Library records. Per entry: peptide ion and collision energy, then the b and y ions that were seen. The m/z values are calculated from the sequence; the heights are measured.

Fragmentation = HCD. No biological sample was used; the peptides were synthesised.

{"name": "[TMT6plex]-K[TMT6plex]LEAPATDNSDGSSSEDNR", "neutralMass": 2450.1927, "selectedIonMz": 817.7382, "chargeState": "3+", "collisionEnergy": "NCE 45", "productMz": [1383.5255, 1284.7563, 1167.4508, 1068.6818, 1053.4080, 997.6447, 966.3759, 900.5919, 851.3489, 829.5547, 794.3275, 707.2955, 700.5121, 699.9033, 642.8818, 620.2634, 587.4281, 585.3683, 534.8445, 533.2314, 499.3260, 450.7996, 415.2810, 404.1888, 350.7597, 294.2177, 289.1619, 175.1190], "abundance": [10, 10, 50, 20, 40, 20, 60, 110, 430, 280, 40, 50, 110, 30, 90, 60, 270, 20, 80, 30, 110, 230, 739, 100, 120, 150, 999, 300], "annotation": ["y13+", "b8+", "y11+", "b6+", "y10+", "b5+", "y9+", "b4+", "y8+", "b3+", "y7+", "y6+", "b2+", "b9++", "b8++", "y5+", "b1+", "b7++", "b6++", "y4+", "b5++", "b4++", "b3++", "y3+", "b2++", "b1++", "y2+", "y1+"]}

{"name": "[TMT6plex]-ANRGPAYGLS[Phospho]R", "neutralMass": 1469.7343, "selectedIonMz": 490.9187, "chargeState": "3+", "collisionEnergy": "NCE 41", "productMz": [1016.5475, 796.4627, 565.3194, 508.7774, 480.2667, 415.2502, 398.7350, 363.2164, 314.6901, 301.2073, 286.1793, 175.1190], "abundance": [60, 40, 170, 999, 410, 619, 360, 60, 250, 350, 959, 539], "annotation": ["b8+", "b6+", "b9++", "b8++", "b7++", "b2+", "b6++", "b5++", "b4++", "b1+", "b3++", "y1+"]}

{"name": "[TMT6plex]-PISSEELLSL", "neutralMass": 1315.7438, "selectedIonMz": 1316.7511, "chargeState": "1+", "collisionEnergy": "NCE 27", "productMz": [1185.6565, 1098.6244, 985.5403, 872.4563, 743.4137, 614.3711, 527.3391, 440.3070], "abundance": [410, 999, 679, 420, 230, 90, 110, 230], "annotation": ["b9+", "b8+", "b7+", "b6+", "b5+", "b4+", "b3+", "b2+"]}

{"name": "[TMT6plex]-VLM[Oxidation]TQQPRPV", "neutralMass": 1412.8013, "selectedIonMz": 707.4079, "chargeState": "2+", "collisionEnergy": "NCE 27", "productMz": [1085.5771, 972.4931, 946.5229, 825.4577, 818.4644, 724.4100, 690.4058, 648.8684, 600.3420, 589.3581, 468.2929, 442.3227, 329.2386, 215.1390], "abundance": [230, 100, 300, 110, 80, 110, 70, 50, 999, 120, 290, 250, 669, 250], "annotation": ["y9+", "y8+", "b6+", "y7+", "b5+", "y6+", "b4+", "b9++", "b8++", "b3+", "y4+", "b2+", "b1+", "y2+"]}

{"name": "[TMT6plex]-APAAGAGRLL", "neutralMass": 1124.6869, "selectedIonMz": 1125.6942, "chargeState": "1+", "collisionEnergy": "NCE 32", "productMz": [994.5995, 881.5154, 825.4941, 725.4144, 668.3929, 597.3558, 586.3671, 540.3343, 469.2972, 458.3085, 301.2073], "abundance": [270, 999, 619, 160, 460, 410, 240, 729, 559, 190, 929], "annotation": ["b9+", "b8+", "y9+", "b7+", "b6+", "b5+", "y6+", "b4+", "b3+", "y4+", "b1+"]}

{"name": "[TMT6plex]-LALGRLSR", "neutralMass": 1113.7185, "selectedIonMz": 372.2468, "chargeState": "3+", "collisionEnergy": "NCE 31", "productMz": [772.4788, 701.4417, 588.3576, 584.3969, 527.3754, 470.8107, 427.2947, 414.2914, 386.7430, 375.2350, 370.7527, 351.2245, 343.2543, 294.6824, 266.1717, 262.1510, 188.1212, 175.1190], "abundance": [40, 20, 30, 110, 170, 180, 30, 999, 270, 350, 240, 50, 300, 40, 30, 180, 20, 260], "annotation": ["y7+", "y6+", "y5+", "b4+", "b3+", "b7++", "b6++", "b2+", "y7++", "y3+", "b5++", "y6++", "b1+", "y5++", "y4++", "y2+", "y3++", "y1+"]}

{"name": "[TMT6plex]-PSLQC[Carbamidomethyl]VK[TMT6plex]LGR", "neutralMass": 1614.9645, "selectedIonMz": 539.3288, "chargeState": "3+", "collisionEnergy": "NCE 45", "productMz": [1289.7561, 1202.7241, 1089.6400, 961.5814, 914.4967, 815.4283, 801.5508, 721.4337, 702.4824, 655.3976, 645.3817, 636.3809, 601.8657, 545.3237, 527.3391, 481.2943, 414.2550, 401.2790, 351.7448, 345.2245, 327.2230, 232.1404, 175.1190], "abundance": [240, 100, 210, 190, 160, 250, 80, 180, 100, 480, 110, 160, 70, 40, 619, 30, 769, 70, 30, 210, 30, 200, 999], "annotation": ["y9+", "y8+", "y7+", "y6+", "b6+", "b5+", "y5+", "b9++", "y4+", "b4+", "y9++", "b7++", "y8++", "y7++", "b3+", "y6++", "b2+", "y5++", "y4++", "y3+", "b1+", "y2+", "y1+"]}

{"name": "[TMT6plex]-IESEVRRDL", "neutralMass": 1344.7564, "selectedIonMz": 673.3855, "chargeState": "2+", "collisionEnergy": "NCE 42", "productMz": [1003.5167, 943.5410, 874.4741, 787.4421, 688.3715, 658.3995, 607.8382, 559.3311, 550.3247, 502.2620, 472.2969, 437.7407, 403.2299, 343.2543, 247.1288, 132.1019], "abundance": [40, 210, 90, 270, 749, 190, 230, 999, 480, 20, 539, 20, 330, 410, 30, 30], "annotation": ["y8+", "b6+", "y7+", "y6+", "b4+", "y5+", "b8++", "y4+", "b7++", "y8++", "b2+", "y7++", "y3+", "b1+", "y2+", "y1+"]}